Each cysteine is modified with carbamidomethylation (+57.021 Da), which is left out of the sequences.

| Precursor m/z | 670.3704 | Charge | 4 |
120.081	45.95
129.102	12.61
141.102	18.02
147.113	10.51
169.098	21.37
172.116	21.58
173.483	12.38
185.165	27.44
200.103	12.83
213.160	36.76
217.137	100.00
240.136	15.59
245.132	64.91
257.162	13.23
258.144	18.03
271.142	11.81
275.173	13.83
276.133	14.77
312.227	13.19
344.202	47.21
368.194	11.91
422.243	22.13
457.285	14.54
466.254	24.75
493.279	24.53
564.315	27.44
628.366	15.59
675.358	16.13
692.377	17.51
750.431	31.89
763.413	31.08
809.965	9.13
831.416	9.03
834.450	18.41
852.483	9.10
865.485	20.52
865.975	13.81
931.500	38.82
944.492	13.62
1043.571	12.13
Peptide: MIVIVLGHHLGK(hib)DFTPAAQAAFQK (prob. 0.90)
PTMs: hydroxyisobutyrylation on K12; Chemical formula: C124H196N32O32S; Precursor mass error: +4.1 ppm; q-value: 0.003; Observed mass: 2677.452 Da; Order not shown by the fragments: M1-I2, V5-D13, F14-T15
Ions assigned: 147.113: y1 | 275.173: y2 | 422.243: y3 | 493.279: y4 | 564.315: y5 | 692.377: y6 | 763.413: y7 | 834.450: y8 | 931.500: y9 | 466.254: y9 2+ | 245.132: b2 | 344.202: b3 | 457.285: b4 | 750.431: b13 2+ | 129.102: y1-H2O | 257.162: y2-H2O | 258.144: y2-NH3 | 675.358: y6-NH3 | 865.485: b15-H2O 2+ | 865.975: b15-NH3 2+ | 217.137: a2 | 141.102: int PA-CO | 169.098: int PA | 185.165: int IV-CO | 200.103: int AQ | 213.160: int IV | 240.136: int PAA | 271.142: int AAQ | 276.133: int FQ | 312.227: int VIV | 368.194: int PAAQ | 120.081: immonium F

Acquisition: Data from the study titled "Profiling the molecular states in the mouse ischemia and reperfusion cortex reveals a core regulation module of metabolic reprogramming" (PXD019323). This sample is of Mus musculus origin. Brain tissue lysed in 8 M urea, reduced, alkylated, trypsin digested; lactylpeptides enriched with pan anti-lactyllysine antibody beads; nanoLC (EASY-nLC 1000, 15 cm C18) on Q Exactive Plus, DDA top 12. Proteins were subjected to digestion with trypsin. The fragmentation method was HCD, and the measurements were made on Q Exactive Plus.